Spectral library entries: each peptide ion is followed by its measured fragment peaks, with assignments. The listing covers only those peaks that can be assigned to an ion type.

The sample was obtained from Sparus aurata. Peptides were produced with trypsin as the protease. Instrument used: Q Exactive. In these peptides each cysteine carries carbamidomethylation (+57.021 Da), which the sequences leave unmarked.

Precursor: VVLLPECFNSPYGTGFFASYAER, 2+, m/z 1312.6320
199.144	999	b2
227.102	73	int. PE
304.161	109	y2
312.228	779	b3
375.199	154	y3
387.133	316	int. PEC
625.294	112	y5
696.325	148	y6
735.276	128	int. PECFNS
843.394	128	y7
1047.491	227	y9
1205.562	254	y11
1465.675	711	y13
1552.705	306	y14
1813.814	145	y16
2199.949	694	y19
Match probability: 0.99

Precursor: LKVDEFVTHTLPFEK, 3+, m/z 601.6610
129.102	999	y1-H2O
130.086	89	y1-NH3
147.112	75	y1
258.144	76	y2-H2O
344.144	120	int. VDE
374.169	88	int. PFE
477.753	88	y8-H2O 2+
491.211	99	int. VDEF
520.275	259	y4
633.359	123	y5
665.348	63	y11-H2O 2+
734.408	99	y6
781.401	70	y13 2+
871.462	71	y7
972.513	137	y8
1071.580	107	y9
Match probability: 0.99

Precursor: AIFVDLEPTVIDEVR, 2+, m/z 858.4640
120.081	327	imm F
157.133	114	a2
175.119	79	y1
185.128	201	b2
201.123	63	int. TV
219.149	153	int. FV-CO
229.118	41	int. DL
247.144	45	int. FV
332.196	247	b3
362.170	206	int. FVD
385.219	71	y3-H2O
403.229	85	y3
546.291	44	b5
631.338	54	y5
928.508	999	y8
1057.552	253	y9
1170.635	173	y10
1285.661	292	y11
1384.729	69	y12
Match probability: 0.99